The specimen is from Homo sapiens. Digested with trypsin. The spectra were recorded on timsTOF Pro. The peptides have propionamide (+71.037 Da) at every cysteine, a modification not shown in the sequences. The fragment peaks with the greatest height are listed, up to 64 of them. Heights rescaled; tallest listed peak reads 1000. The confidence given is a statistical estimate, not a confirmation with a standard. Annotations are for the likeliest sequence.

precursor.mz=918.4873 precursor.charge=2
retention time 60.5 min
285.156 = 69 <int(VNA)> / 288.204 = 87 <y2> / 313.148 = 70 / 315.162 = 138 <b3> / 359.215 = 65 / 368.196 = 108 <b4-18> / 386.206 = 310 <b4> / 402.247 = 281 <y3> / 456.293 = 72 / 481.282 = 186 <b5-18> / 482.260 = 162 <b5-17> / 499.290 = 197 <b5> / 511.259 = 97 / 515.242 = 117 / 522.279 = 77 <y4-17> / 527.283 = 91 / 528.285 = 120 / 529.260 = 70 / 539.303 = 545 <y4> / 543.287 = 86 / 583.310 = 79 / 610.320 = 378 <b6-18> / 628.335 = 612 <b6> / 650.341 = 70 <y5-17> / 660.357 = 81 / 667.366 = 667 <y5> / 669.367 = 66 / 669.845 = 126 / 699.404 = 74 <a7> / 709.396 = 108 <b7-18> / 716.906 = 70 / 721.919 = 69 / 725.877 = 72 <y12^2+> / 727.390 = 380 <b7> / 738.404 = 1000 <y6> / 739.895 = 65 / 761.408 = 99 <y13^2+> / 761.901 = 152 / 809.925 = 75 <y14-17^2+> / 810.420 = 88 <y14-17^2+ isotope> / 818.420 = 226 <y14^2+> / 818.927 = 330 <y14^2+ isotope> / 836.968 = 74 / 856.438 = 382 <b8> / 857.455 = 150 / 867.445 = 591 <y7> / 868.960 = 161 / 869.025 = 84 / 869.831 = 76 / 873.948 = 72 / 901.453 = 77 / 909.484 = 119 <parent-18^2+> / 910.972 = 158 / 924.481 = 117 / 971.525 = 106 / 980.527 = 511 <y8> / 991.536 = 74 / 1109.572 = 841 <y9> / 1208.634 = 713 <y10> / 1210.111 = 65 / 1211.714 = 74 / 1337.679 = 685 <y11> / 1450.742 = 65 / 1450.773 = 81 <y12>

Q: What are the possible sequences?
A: TVNALEVELQ(deam)AQHNLR (confident)

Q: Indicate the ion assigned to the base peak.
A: The peak at m/z 738.404 is assigned to y6, which represents the last 6 residues (AQHNLR), charge 1+.